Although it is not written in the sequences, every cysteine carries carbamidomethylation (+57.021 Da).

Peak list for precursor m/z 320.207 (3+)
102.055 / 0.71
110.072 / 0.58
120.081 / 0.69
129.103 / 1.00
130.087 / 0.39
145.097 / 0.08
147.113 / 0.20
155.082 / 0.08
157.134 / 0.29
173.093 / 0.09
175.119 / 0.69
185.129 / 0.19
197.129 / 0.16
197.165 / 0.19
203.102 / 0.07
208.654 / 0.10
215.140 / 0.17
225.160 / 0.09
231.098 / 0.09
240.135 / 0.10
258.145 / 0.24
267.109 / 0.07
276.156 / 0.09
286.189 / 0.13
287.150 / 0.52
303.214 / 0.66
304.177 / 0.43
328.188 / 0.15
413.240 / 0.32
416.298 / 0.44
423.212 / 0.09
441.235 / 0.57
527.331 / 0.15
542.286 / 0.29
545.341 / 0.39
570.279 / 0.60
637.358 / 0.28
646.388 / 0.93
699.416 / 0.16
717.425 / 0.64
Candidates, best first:
1. KLATEIKR (confident)
Monoisotopic mass: 957.5971 Da
Share of listed intensity explained: 39%
Bond coverage: 6 of 7
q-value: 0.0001
Precursor neutral mass: 957.599 Da
Order not shown by the fragments: K1-L2
Peak annotations:
102.055 → E immonium
175.119 → y1
208.654 → y3^2+
225.160 → b2-NH3
286.189 → y2-NH3
303.214 → y2
416.298 → y3
527.331 → y4-H2O
545.341 → y4
646.388 → y5
699.416 → y6-H2O
717.425 → y6

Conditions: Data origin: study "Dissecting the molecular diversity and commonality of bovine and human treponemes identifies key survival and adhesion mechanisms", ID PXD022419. Experimental condition: material: cell pellet. Proteins were digested with trypsin. Recorded on Q Exactive.